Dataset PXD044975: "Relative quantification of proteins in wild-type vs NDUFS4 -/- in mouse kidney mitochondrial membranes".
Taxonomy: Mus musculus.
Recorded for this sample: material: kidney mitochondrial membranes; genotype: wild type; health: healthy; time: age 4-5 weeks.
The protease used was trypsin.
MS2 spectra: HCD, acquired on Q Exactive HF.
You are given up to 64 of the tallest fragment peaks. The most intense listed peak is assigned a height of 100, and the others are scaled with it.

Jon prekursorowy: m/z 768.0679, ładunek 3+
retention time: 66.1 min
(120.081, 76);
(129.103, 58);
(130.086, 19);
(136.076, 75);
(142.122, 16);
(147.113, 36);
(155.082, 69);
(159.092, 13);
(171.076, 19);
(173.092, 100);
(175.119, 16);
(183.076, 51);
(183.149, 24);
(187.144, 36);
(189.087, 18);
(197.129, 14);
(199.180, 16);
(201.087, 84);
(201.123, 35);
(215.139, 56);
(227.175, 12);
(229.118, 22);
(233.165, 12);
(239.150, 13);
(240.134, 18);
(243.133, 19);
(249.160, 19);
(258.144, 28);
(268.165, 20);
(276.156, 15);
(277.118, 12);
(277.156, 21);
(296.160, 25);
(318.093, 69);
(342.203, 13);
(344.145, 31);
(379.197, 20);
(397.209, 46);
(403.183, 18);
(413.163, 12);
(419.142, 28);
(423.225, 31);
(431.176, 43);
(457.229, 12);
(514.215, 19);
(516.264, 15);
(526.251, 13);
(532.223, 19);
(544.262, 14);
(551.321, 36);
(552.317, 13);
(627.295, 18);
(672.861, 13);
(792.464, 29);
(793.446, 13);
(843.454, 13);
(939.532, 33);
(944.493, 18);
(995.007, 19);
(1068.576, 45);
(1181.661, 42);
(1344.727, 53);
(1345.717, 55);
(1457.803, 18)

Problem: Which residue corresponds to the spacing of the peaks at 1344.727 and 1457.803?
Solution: Gap: 113.076 | Match: leucine or isoleucine (L/I) | Residue mass: 113.084

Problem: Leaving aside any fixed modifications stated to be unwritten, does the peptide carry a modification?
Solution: None.

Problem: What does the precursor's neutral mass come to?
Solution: Applying (m/z − 1.00728) × 3 yields 2301.182 Da.

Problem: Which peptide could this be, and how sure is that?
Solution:
1. EALTSDDLLYLEFLQKFEK (near certain, 99%)

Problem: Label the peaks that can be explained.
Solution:
  147.11 y1 +K
  276.16 y2 +E
  423.23 y3 +F
  551.32 y4 +K
  792.46 y6 +LQ
  939.53 y7 +F
  1068.58 y8 +E
  1181.66 y9 +L
  1344.73 y10 +Y
  672.86 y10^2
  1457.80 y11 +L
  843.45 y13^2 +DL
  944.49 y15^2 +SD
  995.01 y16^2 +T
  201.09 b2 +EA
  129.10 y1-H2O
  130.09 y1-NH3
  258.14 y2-H2O
  183.08 b2-H2O
  296.16 b3-H2O
  397.21 b4-H2O
  173.09 a2
  171.08 int TS-H2O
  187.14 int LT-CO
  189.09 int TS
  197.13 int LT-H2O
  199.18 int LL-CO
  201.12 int DL-CO
  215.14 int LT
  227.18 int LL
  229.12 int DL
  243.13 int LE
  249.16 int LY-CO
  277.12 int EF
  277.16 int LY
  318.09 int SDD
  342.20 int DLL
  344.15 int DDL
  419.14 int TSDD
  431.18 int SDDL
  457.23 int DDLL
  120.08 Imm-F
  136.08 Imm-Y